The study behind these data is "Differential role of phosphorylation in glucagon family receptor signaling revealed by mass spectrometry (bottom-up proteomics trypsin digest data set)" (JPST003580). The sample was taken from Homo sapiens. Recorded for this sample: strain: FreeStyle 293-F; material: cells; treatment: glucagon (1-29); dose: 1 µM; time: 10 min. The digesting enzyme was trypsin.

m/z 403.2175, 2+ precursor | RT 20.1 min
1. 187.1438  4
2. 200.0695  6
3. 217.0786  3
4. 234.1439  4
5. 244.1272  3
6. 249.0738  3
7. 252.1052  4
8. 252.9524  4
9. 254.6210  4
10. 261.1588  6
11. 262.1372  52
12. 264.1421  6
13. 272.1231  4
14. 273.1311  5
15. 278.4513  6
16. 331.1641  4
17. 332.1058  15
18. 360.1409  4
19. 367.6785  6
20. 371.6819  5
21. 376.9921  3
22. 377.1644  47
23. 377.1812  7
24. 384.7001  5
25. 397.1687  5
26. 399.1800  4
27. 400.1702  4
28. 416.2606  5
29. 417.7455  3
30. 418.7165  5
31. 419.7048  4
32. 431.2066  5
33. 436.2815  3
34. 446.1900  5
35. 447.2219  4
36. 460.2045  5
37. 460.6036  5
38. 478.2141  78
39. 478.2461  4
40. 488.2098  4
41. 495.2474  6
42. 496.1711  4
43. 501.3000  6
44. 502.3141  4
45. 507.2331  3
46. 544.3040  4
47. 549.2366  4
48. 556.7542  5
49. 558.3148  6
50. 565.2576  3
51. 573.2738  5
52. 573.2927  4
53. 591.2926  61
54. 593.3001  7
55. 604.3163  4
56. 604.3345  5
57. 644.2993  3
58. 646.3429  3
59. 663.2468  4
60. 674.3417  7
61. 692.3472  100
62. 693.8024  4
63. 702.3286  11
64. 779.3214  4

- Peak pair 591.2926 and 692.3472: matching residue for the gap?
  Subtraction gives 101.0546, which matches the residue mass of threonine (T) (101.0477).

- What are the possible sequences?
  LTSELDK (90%)

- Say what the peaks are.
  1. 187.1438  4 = a2
2. 200.0695  6 = unknown
3. 217.0786  3 = unknown
4. 234.1439  4 = unknown
5. 244.1272  3 = y2-H2O
6. 249.0738  3 = unknown
7. 252.1052  4 = unknown
8. 252.9524  4 = unknown
9. 254.6210  4 = unknown
10. 261.1588  6 = unknown
11. 262.1372  52 = y2
12. 264.1421  6 = unknown
13. 272.1231  4 = unknown
14. 273.1311  5 = unknown
15. 278.4513  6 = unknown
16. 331.1641  4 = unknown
17. 332.1058  15 = unknown
18. 360.1409  4 = unknown
19. 367.6785  6 = unknown
20. 371.6819  5 = unknown
21. 376.9921  3 = unknown
22. 377.1644  47 = unknown
23. 377.1812  7 = unknown
24. 384.7001  5 = unknown
25. 397.1687  5 = unknown
26. 399.1800  4 = unknown
27. 400.1702  4 = unknown
28. 416.2606  5 = unknown
29. 417.7455  3 = unknown
30. 418.7165  5 = unknown
31. 419.7048  4 = unknown
32. 431.2066  5 = b4
33. 436.2815  3 = unknown
34. 446.1900  5 = unknown
35. 447.2219  4 = unknown
36. 460.2045  5 = unknown
37. 460.6036  5 = unknown
38. 478.2141  78 = unknown
39. 478.2461  4 = unknown
40. 488.2098  4 = unknown
41. 495.2474  6 = unknown
42. 496.1711  4 = unknown
43. 501.3000  6 = unknown
44. 502.3141  4 = unknown
45. 507.2331  3 = unknown
46. 544.3040  4 = b5
47. 549.2366  4 = unknown
48. 556.7542  5 = unknown
49. 558.3148  6 = unknown
50. 565.2576  3 = unknown
51. 573.2738  5 = unknown
52. 573.2927  4 = y5-H2O
53. 591.2926  61 = y5
54. 593.3001  7 = unknown
55. 604.3163  4 = unknown
56. 604.3345  5 = unknown
57. 644.2993  3 = unknown
58. 646.3429  3 = unknown
59. 663.2468  4 = unknown
60. 674.3417  7 = y6-H2O
61. 692.3472  100 = y6
62. 693.8024  4 = unknown
63. 702.3286  11 = unknown
64. 779.3214  4 = unknown

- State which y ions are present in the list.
  y2, y5 and y6.

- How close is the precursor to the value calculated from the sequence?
  We calculate m/z 403.2187, so the error is -3.0 ppm.